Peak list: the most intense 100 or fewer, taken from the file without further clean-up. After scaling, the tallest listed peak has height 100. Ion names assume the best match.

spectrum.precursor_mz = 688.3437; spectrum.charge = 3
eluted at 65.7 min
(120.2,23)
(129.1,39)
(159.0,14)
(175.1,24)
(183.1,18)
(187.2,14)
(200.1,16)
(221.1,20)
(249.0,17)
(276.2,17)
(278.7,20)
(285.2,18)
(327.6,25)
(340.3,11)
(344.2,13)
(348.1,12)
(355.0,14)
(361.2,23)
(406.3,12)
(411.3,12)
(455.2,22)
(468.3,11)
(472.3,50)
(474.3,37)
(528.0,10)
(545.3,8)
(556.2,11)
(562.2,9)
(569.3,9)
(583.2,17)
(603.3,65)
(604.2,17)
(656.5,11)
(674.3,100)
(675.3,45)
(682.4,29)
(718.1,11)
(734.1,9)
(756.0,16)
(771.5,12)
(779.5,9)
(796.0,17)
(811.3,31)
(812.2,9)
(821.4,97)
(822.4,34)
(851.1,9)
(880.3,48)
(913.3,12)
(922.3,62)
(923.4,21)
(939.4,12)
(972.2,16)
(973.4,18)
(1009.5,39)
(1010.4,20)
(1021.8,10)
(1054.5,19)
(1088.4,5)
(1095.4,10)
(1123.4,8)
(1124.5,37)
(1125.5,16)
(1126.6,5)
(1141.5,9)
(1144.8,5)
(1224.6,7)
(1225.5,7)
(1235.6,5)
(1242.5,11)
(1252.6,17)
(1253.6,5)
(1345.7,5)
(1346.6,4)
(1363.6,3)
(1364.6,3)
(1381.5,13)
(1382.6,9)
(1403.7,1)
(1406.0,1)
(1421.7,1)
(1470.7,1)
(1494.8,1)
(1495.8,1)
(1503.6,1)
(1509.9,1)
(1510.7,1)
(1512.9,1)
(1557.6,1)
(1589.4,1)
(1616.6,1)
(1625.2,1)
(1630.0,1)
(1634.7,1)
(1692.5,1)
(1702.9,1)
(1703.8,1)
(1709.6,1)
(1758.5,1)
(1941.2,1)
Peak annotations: 175.1 y1; 361.2 y2; 474.3 y3; 603.3 y4; 674.3 y5; 821.4 y6; 411.3 y6^2; 922.3 y7; 1009.5 y8; 1124.5 y9; 1252.6 y10; 1381.5 y11; 1494.8 y12; 200.1 b2; 129.1 b3^2; 472.3 b5; 569.3 b6; 285.2 b6^2; 682.4 b7; 811.3 b8; 406.3 b8^2; 939.4 b9; 1054.5 b10; 528.0 b10^2; 1141.5 b11; 1242.5 b12; 1702.9 b16; 1235.6 y10-NH3; 1363.6 y11-H2O; 1364.6 y11-NH3; 183.1 b2-NH3; 340.3 b4-H2O; 455.2 b5-NH3; 1123.4 b11-H2O; 1224.6 b12-H2O; 159.0 W immonium; 604.2 y4+i; 675.3 y5+i; 812.2 b8+i; 822.4 y6+i; 923.4 y7+i; 1010.4 y8+i; 1125.5 y9+i; 1253.6 y10+i; 1382.6 y11+i; 1703.8 b16+i
Candidates, best first:
- AKGTNPLEQDSTFAELWR (confidence 99%)
PTMs: none | Elemental formula: C91H139N25O30 | Theoretical neutral mass: 2062.0120 Da | Error: -1.3 ppm | Intensity explained: 69% | Bond coverage: 15 of 17 | Source protein: Glutamate receptor ionotropic, delta-1 (Grid1, Q61627) | Protein positions: 693-710 | Taxon: Mus musculus | Observed mass: 2062.009 Da

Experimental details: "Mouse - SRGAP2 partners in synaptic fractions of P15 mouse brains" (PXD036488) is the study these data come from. Sample: Mus musculus. Sample details: strain: Swiss; material: brain synaptic membrane fraction; time: postnatal day 15; extract: co-immunoprecipitation, on-bead tryptic digest. Proteolysis: trypsin. Instrument and fragmentation method: Orbitrap Fusion, HCD. Fragment tolerance: 0.5 m/z.